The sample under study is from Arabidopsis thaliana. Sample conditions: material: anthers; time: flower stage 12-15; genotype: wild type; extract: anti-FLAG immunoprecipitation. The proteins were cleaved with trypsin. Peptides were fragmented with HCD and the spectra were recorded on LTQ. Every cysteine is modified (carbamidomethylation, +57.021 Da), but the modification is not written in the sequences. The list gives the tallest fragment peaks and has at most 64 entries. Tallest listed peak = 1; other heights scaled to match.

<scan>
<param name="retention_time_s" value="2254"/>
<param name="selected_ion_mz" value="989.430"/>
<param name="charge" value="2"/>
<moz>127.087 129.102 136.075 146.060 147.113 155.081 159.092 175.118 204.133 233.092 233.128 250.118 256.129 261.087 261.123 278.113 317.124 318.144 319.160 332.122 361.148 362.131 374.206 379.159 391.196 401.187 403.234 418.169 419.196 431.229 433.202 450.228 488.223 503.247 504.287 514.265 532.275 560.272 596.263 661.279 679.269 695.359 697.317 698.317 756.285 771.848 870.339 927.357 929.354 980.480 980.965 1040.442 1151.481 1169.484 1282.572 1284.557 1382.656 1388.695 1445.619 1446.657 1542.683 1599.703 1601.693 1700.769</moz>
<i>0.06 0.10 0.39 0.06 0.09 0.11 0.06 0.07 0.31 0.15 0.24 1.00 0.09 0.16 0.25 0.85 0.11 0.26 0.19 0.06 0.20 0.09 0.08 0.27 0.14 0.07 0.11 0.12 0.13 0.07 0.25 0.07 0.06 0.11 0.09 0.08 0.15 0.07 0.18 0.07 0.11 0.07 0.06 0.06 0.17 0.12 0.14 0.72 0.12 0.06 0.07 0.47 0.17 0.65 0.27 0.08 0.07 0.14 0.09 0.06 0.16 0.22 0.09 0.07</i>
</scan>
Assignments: 147.113 -> y1 +K | 204.133 -> y2 +G | 319.160 -> y3 +D | 433.202 -> y4 +N | 596.263 -> y5 +Y | 870.339 -> y7 +NC | 927.357 -> y8 +G | 1040.442 -> y9 +L | 1169.484 -> y10 +E | 1282.572 -> y11 +I | 1445.619 -> y12 +Y | 1542.683 -> y13 +P | 771.848 -> y13++ | 1599.703 -> y14 +G | 278.113 -> b2 +NY | 379.159 -> b3 +T | 129.102 -> y1-H2O | 1151.481 -> y10-H2O | 261.087 -> b2-NH3 | 361.148 -> b3-H2O | 362.131 -> b3-NH3 | 418.169 -> b4-H2O | 679.269 -> b6-NH3 | 250.118 -> a2 | 127.087 -> int. GP-CO | 155.081 -> int. GP | 233.128 -> int. PY-CO | 256.129 -> int. TGP | 261.123 -> int. PY | 318.144 -> int. GPY | 374.206 -> int. PYI | 431.229 -> int. GPYI | 503.247 -> int. PYIE | 136.075 -> Imm-Y
Likeliest peptide: NYTGPYIELGNCYNDGK, good
Formula: C86H124N22O30S
Monoisotopic mass: 1976.8574 Da
Explained intensity: 76%
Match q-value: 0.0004
Residues the ladder does not order: N1-Y2, N11-C12